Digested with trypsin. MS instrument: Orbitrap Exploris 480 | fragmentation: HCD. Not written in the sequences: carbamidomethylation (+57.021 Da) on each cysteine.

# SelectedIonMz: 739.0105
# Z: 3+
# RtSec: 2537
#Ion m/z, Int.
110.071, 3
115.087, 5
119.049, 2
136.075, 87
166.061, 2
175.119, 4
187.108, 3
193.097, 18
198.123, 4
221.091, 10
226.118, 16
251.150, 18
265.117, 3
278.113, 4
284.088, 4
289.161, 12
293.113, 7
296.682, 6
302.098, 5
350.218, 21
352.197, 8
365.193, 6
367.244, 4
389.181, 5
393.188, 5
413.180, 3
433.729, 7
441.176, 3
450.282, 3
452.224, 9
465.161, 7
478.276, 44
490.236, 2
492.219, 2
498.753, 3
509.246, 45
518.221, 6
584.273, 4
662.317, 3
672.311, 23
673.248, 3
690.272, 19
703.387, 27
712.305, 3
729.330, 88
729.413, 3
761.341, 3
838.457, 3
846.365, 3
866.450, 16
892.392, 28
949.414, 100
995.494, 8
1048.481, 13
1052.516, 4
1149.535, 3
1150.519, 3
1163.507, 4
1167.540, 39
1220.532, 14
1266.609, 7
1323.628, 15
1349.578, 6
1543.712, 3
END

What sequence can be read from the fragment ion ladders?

The 3+ precursor ion, m/z 739.0105, has neutral mass 2214.010 Da.

y series from the C-terminal end, starting value H2O + H+ (19.018):
y1 175.119: +156.101 = R
y? 289.161: +114.042 = perhaps N, or G + G
y? 452.224: +163.063 = Y
y? 509.246: +57.022 = G
y? 672.311: +163.065 = Y
y? 729.330: +57.019 = G
y? 892.392: +163.062 = Y
y? 949.414: +57.022 = G
y? 1048.481: +99.067 = V
y? 1163.507: +115.026 = D
y? 1220.532: +57.025 = G
y? 1349.578: +129.046 = E
From the last y ion up to MH+: 865.44 = an unresolved gap

b series, read from the N-terminus, beginning at a proton (1.007):
b2 251.150: +250.143 = possibly H + L/I
b3 350.218: +99.068 = V
b4 478.276: +128.058 = Q
b6 703.387: +225.111 = possibly P + Q
b7 866.450: +163.063 = Y
b8 995.494: +129.044 = E
b9 1052.516: +57.022 = G
b10 1167.540: +115.024 = D
b11 1266.609: +99.069 = V
b12 1323.628: +57.019 = G
b14 1543.712: +220.084 = possibly G + Y

Together the steps give <gap 250.143>VQ<gap 225.111>YEGDVGYGYGY<gap 114.042>R, with each open stretch written as its mass.

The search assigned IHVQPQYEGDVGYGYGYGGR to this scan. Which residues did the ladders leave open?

250.143 = IH (calculated 250.143)
225.111 = PQ (calculated 225.111)
114.042 = GG (calculated 114.043)
The peptide's calculated mass is 2214.013 Da.

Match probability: 99%
Assigned peaks: 949.41 [y9]; 729.33 [y7]; 136.08 [imm(Y)]; 509.25 [y5]; 478.28 [b4]; 1167.54 [b10]; 892.39 [y8]; 703.39 [b6]; 672.31 [y6]; 350.22 [b3]; 690.27 [internal-PQYEGD]; 251.15 [b2]; 193.10 [internal-GY-CO]; 226.12 [internal-QP]; 866.45 [b7]; 1323.63 [b12]; 1220.53 [y12]; 1048.48 [y10]; 289.16 [y3]; 221.09 [internal-GY]; 452.22 [y4]; 995.49 [b8]; 352.20 [b6^2]; 433.73 [b7^2]; 465.16 [internal-YEGD]; 1266.61 [b11]; 293.11 [internal-YE]; 518.22 [internal-PQYE]; 1349.58 [y13]; 365.19 [internal-HVQ]; 302.10 [internal-EGD]; 389.18 [internal-PQY]; 198.12 [internal-QP-CO]; 278.11 [internal-GYG]; 1052.52 [b9]; 175.12 [y1]; 584.27 [b10^2]; 284.09 [internal-EGD-H2O]; 1163.51 [y11]; 1150.52 [b10-NH3]; 450.28 [a4]; 110.07 [imm(H)]; 712.31 [y7-NH3]; 1149.54 [b10-H2O]; 838.46 [a7]; 441.18 [internal-GYGY]; 1543.71 [b14]; 662.32 [b12^2]; 265.12 [internal-YE-CO]; 492.22 [y5-NH3]